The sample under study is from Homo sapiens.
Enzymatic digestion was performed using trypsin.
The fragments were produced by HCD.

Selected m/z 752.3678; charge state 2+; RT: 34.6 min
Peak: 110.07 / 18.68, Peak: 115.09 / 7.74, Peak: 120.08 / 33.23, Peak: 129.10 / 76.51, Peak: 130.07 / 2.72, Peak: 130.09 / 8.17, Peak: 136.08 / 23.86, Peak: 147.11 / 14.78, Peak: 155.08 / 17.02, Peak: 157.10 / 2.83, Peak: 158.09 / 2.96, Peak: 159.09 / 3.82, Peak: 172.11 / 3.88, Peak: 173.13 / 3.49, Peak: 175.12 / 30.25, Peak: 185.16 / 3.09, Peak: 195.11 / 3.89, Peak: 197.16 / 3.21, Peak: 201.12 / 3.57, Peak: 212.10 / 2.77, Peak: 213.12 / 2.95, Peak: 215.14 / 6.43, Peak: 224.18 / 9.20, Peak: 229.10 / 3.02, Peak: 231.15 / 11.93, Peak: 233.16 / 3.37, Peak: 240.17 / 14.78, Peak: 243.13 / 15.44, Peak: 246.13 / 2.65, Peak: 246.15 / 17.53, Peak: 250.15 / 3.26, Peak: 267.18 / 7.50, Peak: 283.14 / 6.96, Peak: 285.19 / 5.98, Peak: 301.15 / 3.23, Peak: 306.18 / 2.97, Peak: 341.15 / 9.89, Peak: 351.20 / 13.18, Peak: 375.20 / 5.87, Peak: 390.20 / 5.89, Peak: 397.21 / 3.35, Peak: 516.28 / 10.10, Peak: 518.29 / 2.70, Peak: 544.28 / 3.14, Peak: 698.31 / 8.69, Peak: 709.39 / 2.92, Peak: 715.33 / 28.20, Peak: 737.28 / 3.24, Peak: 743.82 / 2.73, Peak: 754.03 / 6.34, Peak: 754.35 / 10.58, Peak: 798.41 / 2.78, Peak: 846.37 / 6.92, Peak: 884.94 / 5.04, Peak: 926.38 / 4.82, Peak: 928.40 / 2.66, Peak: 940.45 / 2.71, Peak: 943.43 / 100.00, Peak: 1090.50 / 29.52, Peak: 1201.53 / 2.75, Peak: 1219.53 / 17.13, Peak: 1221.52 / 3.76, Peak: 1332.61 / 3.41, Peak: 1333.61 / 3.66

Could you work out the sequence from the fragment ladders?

For the precursor at m/z 752.3678 in charge state 2+, the neutral mass is 1502.721 Da.

Reading the y ions from the C-terminus, with water plus a proton (19.018) as the start:
y1 175.12: +156.10 = R
y2 246.15: +71.03 = A
y3 375.20: +129.05 = E
y? 715.33: +340.13 = a gap of unknown composition
y? 846.37: +131.04 = M
y? 943.43: +97.06 = P
y? 1090.50: +147.07 = F
y? 1219.53: +129.03 = E
Mass difference, last y ion to MH+: 284.20 = a gap that could be K + R

The b series goes from the N-terminus, and its starting value is a proton (1.007):
b1 172.11: +171.10 = K with the terminal +43.01
b2 285.19: +113.08 = L/I

From these steps alone: (carb)-KLEFPM(340.13 Da)EAR. L stands for leucine or isoleucine, which have the same mass.

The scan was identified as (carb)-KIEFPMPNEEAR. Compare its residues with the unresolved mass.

340.13 Da is PNE, whose residues add up to 340.138.
Whole peptide: calculated 1502.719 Da, measured 1502.721.

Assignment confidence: very strong
Fragment matches:
943.43: y8
120.08: F immonium
175.12: y1
1090.50: y9
715.33: y6
246.15: y2
1219.53: y10
243.13: int. IE
341.15: int. PNE
698.31: y6-NH3
267.18: b2-H2O
846.37: y7
215.14: int. IE-CO
285.19: b2
390.20: int. IEF
375.20: y3
172.11: b1
397.21: b3-NH3
544.28: b4-NH3
229.10: int. PM
158.09: y1-NH3
212.10: int. PN
1201.53: y10-H2O